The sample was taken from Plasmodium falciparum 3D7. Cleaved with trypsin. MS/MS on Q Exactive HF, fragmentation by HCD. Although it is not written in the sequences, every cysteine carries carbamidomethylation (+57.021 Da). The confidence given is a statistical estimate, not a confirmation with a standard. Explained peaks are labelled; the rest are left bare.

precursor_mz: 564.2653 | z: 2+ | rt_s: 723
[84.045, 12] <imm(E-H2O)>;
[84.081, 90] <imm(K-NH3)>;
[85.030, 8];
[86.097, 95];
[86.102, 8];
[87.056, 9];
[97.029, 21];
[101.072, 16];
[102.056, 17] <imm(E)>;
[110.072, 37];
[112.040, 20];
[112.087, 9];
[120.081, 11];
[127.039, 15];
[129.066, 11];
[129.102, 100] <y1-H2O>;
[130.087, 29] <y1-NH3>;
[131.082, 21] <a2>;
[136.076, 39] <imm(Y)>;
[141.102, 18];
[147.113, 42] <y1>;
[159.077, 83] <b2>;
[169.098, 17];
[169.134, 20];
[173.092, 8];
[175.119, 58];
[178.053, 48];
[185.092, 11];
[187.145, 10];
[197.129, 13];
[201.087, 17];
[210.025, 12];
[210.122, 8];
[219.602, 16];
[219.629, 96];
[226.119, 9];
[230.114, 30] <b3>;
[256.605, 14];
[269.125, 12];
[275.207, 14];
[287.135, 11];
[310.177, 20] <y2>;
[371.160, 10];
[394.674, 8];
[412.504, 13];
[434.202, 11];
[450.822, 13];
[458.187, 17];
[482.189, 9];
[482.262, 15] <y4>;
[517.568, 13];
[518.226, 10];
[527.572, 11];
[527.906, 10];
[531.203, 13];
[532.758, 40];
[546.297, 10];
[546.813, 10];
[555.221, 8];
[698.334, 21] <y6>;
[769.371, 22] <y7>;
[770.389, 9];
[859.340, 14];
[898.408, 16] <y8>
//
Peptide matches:
1. TGAEASETAYK: near certain
Modified residues: none | Molecular formula: C47H74N12O20 | Intensity explained: 38% | Cleavages seen: 7 of 10 | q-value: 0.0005 | Source protein: Ornithine aminotransferase (OAT, Q6LFH8) | Specificity: one end was not made by the enzyme